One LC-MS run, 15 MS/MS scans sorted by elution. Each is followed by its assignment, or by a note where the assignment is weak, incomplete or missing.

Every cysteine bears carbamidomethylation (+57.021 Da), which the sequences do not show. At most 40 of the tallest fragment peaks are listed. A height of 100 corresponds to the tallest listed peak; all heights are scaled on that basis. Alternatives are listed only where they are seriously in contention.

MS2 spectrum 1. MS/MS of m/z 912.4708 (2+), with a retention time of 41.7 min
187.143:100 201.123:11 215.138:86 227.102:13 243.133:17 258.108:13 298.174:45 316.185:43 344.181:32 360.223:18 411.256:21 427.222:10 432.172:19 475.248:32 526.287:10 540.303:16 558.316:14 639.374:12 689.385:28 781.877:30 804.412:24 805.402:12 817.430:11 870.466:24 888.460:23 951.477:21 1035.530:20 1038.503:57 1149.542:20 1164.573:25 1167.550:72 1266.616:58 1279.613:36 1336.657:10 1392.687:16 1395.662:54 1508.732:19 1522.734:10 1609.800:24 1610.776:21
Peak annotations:
- a2, 187.143
- b2, 215.138
- internal LE, 243.133
- b3-H2O, 298.174
- b3, 316.185
- internal TLE, 344.181
- y3, 360.223
- b4-H2O, 411.256
- y4, 475.248
- b5-H2O, 540.303
- b5, 558.316
- b6-H2O, 639.374
- y6, 689.385
- y7, 804.412
- y14++, 805.402
- y8, 951.477
- y9, 1038.503
- y10-H2O, 1149.542
- y10, 1167.550
- y11, 1266.616
- y12, 1395.662
- y13, 1508.732
- y14, 1609.800
Sequence: TITLEVESFDTIDNVK 75%

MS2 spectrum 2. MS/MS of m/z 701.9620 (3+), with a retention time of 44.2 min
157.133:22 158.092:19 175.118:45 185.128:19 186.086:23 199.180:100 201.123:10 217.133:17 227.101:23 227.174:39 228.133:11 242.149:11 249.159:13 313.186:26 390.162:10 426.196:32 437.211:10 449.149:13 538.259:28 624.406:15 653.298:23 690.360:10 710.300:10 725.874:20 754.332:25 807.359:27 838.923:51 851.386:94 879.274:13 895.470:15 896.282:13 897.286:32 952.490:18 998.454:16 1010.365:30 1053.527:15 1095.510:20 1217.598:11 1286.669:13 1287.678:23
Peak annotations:
- y1-NH3, 158.092
- y1, 175.118
- a2, 199.180
- b2, 227.174
- y7++, 426.196
- y3, 437.211
- y4, 538.259
- y6, 754.332
- y7, 851.386
- b8, 896.282
- y8, 998.454
- y9, 1095.510
Sequence: ILEGDAEDLPFPTDTFDR plus an iron(III) ion in place of three protons (+52.911 Da), site not determined 90%

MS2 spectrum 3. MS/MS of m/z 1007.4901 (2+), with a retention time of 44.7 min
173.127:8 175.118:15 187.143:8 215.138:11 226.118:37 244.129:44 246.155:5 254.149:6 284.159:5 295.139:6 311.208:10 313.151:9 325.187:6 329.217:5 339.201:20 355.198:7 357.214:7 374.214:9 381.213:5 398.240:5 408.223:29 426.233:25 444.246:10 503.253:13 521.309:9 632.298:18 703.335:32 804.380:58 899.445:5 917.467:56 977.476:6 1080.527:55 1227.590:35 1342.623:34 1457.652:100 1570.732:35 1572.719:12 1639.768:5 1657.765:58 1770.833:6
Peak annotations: none made
Sequence: none found

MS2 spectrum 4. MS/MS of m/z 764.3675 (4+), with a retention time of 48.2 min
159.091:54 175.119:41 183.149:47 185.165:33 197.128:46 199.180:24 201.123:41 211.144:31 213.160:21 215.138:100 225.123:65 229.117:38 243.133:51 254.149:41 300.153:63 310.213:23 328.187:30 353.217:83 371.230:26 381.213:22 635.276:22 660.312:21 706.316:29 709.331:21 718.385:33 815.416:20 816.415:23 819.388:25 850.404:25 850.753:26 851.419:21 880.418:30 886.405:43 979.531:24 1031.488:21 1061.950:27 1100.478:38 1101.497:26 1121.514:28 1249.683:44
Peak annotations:
- y1, 175.119
- a2, 215.138
- b2-H2O, 225.123
- b2, 243.133
- internal GVP, 254.149
- b3, 300.153
- internal VPI, 310.213
- b4-H2O, 381.213
- y4, 635.276
- y5, 706.316
- y6, 819.388
- y19++, 1100.478
- y9, 1121.514
Sequence: ELGVPIVM[+15.9949]H[+15.9949]DYLTGGFTANTSLAHYCR 25% or ELGVP[+15.9949]IVM[+15.9949]HDYLTGGFTANTSLAHYCR 10%
Localization is not certain.

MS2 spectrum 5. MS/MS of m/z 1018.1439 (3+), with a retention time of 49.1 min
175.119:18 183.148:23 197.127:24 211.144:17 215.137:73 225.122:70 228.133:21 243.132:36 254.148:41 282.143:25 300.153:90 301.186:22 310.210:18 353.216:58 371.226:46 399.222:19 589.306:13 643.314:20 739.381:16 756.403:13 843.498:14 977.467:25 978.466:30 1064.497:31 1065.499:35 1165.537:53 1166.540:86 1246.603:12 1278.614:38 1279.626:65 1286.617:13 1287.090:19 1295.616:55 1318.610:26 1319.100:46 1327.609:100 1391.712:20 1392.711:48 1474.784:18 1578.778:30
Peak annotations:
- y1, 175.119
- internal PI-CO, 183.148
- internal VP, 197.127
- internal PI, 211.144
- a2, 215.137
- b2-H2O, 225.122
- b2, 243.132
- internal GVP, 254.148
- b3-H2O, 282.143
- b3, 300.153
- internal VPI, 310.210
- a4, 371.226
- b4, 399.222
- b20-NH3++, 1065.499
- b22-NH3++, 1165.537
- y23-H2O++, 1318.610
- y23-NH3++, 1319.100
- y23++, 1327.609
Sequence: ELGVPIEMHDYLTGGFTANTSLAHYCR 40%

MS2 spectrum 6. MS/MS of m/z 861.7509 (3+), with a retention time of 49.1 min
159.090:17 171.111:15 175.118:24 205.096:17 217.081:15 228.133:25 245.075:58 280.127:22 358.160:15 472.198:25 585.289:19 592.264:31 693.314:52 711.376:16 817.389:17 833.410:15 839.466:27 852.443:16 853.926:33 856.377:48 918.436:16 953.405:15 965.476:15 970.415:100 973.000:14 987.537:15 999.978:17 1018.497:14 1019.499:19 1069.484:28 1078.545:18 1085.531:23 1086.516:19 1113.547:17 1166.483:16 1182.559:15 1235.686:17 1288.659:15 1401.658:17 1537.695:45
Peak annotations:
- immonium W, 159.090
- a2, 217.081
- internal IN, 228.133
- b2, 245.075
- b3, 358.160
- b4, 472.198
- b5, 585.289
- y5, 592.264
- y6, 693.314
- y14++, 833.410
- y7, 856.377
- b7, 918.436
- y8, 970.415
- y16++, 999.978
- y9, 1069.484
- y18++, 1113.547
- y10, 1182.559
- b11, 1401.658
- y13, 1537.695
Sequence: DEINLWFKPEELVNYTSNS[+27.9949]EK 45% or DEINLWFKPEELVNYTS[+27.9949]NSEK 45%
Localization is not certain.

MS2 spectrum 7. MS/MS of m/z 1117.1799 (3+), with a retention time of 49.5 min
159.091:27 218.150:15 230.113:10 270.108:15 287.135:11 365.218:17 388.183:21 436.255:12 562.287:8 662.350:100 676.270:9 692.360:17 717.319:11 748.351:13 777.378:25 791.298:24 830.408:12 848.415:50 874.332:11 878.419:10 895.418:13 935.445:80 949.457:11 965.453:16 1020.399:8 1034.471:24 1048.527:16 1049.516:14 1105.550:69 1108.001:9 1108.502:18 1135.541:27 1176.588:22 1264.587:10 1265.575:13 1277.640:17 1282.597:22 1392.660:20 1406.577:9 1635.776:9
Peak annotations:
- immonium W, 159.091
- y2, 218.150
- internal QT, 230.113
- b3-NH3, 270.108
- b3, 287.135
- y3, 365.218
- b4, 388.183
- y4, 436.255
- internal PSYLT, 562.287
- y6, 662.350
- internal PGDYGW, 676.270
- b7-H2O, 717.319
- y7, 777.378
- b8-H2O, 830.408
- b8, 848.415
- y9, 935.445
- b9, 949.457
- y20++, 1034.471
- y10, 1048.527
- y11, 1105.550
- y21++, 1108.001
- y21++ isotope, 1108.502
- y12, 1176.588
- b12-H2O, 1264.587
- b12-NH3, 1265.575
- y13, 1277.640
- b12, 1282.597
- y14, 1392.660
- y16, 1635.776
Sequence: SAQTPSYLTGEFPGDYGWDTAGLSADPEAFAK 99%

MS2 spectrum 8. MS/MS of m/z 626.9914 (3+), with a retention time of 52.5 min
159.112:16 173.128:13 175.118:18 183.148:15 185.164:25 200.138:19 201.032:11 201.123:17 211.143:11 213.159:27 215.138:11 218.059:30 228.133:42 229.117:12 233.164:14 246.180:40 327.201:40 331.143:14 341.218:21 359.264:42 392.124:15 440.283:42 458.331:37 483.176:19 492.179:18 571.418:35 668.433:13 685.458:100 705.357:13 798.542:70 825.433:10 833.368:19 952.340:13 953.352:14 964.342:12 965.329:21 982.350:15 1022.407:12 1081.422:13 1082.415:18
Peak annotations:
- internal LS-CO, 173.128
- internal IV-CO, 185.164
- internal LN-CO, 200.138
- internal LS, 201.123
- internal IV, 213.159
- b2, 218.059
- internal LN, 228.133
- y2, 246.180
- internal VLN, 327.201
- b3, 331.143
- internal LNL, 341.218
- y3, 359.264
- internal VLNL, 440.283
- y4, 458.331
- y5, 571.418
- y6-NH3, 668.433
- y6, 685.458
- y7, 798.542
- b9-H2O, 964.342
- b9, 982.350
- b10, 1081.422
Sequence: GCIVSPDLSVLNLVIVK, carrying an iron(III) ion in place of three protons (+52.911 Da) at an undetermined site 90%

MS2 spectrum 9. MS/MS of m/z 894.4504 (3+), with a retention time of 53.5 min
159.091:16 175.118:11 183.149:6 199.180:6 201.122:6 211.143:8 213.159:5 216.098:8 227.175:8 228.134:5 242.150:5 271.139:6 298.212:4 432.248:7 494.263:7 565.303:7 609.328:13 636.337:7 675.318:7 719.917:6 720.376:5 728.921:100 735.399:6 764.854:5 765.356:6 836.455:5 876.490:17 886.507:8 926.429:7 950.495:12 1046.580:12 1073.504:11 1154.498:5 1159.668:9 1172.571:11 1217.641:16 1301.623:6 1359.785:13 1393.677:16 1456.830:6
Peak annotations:
- y4, 494.263
- y5, 565.303
- y6, 636.337
- y7, 735.399
- b15-H2O++, 764.854
- b15-H2O++ isotope, 765.356
- y8, 836.455
- b9, 926.429
- y9, 950.495
- b10, 1073.504
- b11, 1172.571
- b12, 1301.623
Sequence: FEALAAHDAFVETSGAINTVAASLM[+15.9949]K with an M+1 precursor 90%

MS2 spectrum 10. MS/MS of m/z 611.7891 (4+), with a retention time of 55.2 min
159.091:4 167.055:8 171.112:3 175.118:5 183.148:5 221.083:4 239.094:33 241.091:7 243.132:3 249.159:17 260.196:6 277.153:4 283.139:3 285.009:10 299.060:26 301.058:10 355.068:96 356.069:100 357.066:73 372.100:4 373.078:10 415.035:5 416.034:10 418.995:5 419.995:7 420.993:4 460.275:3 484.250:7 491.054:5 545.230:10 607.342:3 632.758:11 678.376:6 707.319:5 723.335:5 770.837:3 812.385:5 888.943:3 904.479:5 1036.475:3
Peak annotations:
- a2, 249.159
- y2, 260.196
- b2, 277.153
- y4, 460.275
- y5, 607.342
- y6, 678.376
- y13++, 707.319
- y15++, 812.385
- y8, 904.479
Sequence: IYPGGAFDPLGLADDPEAFAELK plus a calcium ion in place of two protons (+37.947 Da), site not determined 40%

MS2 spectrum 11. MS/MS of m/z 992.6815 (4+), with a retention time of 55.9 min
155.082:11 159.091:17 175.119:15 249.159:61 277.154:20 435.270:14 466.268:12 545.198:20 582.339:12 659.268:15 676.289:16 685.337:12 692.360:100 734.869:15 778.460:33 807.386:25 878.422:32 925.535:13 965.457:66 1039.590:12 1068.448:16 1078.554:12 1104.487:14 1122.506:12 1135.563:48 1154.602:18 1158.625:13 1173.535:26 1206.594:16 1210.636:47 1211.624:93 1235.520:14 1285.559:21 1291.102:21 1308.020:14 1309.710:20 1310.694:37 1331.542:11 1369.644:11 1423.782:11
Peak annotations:
- internal GP, 155.082
- immonium W, 159.091
- a2, 249.159
- b2, 277.154
- y4, 466.268
- y6, 692.360
- y7, 807.386
- y8, 878.422
- y9, 965.457
- y20++, 1068.448
- y10, 1078.554
- b11-H2O, 1104.487
- b11, 1122.506
- y11, 1135.563
- y12, 1206.594
- b12, 1285.559
Sequence: YLGPFSGESPSYLTGEFPGDYGWDTAGLSADPETFAK, carrying a calcium ion in place of two protons (+37.947 Da) at an undetermined site 40%

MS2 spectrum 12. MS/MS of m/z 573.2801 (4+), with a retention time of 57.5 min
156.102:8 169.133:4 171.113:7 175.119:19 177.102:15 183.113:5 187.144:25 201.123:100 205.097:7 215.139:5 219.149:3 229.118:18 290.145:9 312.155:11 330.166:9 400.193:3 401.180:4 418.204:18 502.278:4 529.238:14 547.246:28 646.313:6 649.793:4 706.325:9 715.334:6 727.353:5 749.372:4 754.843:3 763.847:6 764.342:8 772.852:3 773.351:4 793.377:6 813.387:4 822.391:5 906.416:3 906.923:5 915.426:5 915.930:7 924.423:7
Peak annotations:
- internal LG, 171.113
- y1, 175.119
- internal GF-CO, 177.102
- internal IT-CO, 187.144
- a2, 201.123
- internal GF, 205.097
- internal IT, 215.139
- b2, 229.118
- y2, 290.145
- b3-H2O, 312.155
- b3, 330.166
- y3-H2O, 400.193
- y3-NH3, 401.180
- y3, 418.204
- y4-H2O, 529.238
- y4, 547.246
- y5, 646.313
- y10-H2O++, 649.793
- y11-H2O++, 706.325
- y11++, 715.334
- y12-H2O++, 763.847
- y12-NH3++, 764.342
- y12++, 772.852
- y12++ isotope, 773.351
- y6, 793.377
- y13-H2O++, 813.387
- y13++, 822.391
- y15-H2O++, 915.426
- y15-H2O++ isotope, 915.930
- y15++, 924.423
Sequence: DITLGFVDLLRDDFVEQDR + an aluminium ion in place of three protons (+23.958 Da) (site open) 90%

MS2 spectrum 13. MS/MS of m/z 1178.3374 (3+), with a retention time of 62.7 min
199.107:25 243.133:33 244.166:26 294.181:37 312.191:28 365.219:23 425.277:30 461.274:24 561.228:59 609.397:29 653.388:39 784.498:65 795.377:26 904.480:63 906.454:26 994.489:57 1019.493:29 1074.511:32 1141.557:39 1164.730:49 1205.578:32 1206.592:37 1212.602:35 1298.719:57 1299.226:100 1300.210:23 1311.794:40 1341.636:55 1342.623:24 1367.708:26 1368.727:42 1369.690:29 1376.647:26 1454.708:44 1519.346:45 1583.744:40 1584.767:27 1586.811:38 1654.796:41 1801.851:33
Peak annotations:
- b4-H2O, 365.219
- y4, 461.274
- b6, 609.397
- y7, 784.498
- y11, 1164.730
- y23++, 1298.719
- y23++ isotope, 1299.226
- y12, 1311.794
Sequence: IAPTILLDVPEDSLIMKEEIFGPLLPILTVNK with an M+1 precursor 60%

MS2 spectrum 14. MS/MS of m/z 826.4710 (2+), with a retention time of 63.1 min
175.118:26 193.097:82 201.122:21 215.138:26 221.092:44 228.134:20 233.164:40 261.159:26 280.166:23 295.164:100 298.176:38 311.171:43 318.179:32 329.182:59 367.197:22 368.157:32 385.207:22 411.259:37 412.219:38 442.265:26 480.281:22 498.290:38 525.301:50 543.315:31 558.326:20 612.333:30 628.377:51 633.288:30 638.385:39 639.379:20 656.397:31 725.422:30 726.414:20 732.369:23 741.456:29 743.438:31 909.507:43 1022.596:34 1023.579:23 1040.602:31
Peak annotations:
- internal GY-CO, 193.097
- internal LS, 201.122
- b2, 215.138
- internal GY, 221.092
- internal NL, 228.134
- internal IF-CO, 233.164
- internal IF, 261.159
- internal LSP-H2O, 280.166
- y2, 295.164
- internal LSP, 298.176
- b3-H2O, 311.171
- internal IFG, 318.179
- b3, 329.182
- internal FGY, 368.157
- internal LSPS, 385.207
- internal PSII, 411.259
- b4, 442.265
- b5-H2O, 525.301
- b5, 543.315
- internal PSIIF, 558.326
- y5, 612.333
- b6-H2O, 638.385
- b6, 656.397
- y6, 725.422
- y8, 909.507
- b10-H2O, 1022.596
- b10-NH3, 1023.579
- b10, 1040.602
Sequence: ITNLTLSPSIIFGYL 99%

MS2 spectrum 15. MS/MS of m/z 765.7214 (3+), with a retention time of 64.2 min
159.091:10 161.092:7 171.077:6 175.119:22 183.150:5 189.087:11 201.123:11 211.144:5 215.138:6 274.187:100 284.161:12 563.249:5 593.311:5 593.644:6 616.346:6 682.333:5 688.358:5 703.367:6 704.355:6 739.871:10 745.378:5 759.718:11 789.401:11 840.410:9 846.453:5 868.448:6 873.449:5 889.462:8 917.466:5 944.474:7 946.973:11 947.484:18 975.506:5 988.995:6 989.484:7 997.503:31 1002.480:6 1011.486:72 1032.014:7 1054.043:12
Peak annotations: none made
Sequence: none found

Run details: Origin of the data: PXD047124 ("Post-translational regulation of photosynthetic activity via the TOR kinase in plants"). The sample was taken from Nicotiana benthamiana. Cleaved with trypsin. Acquisition: HCD on Q Exactive.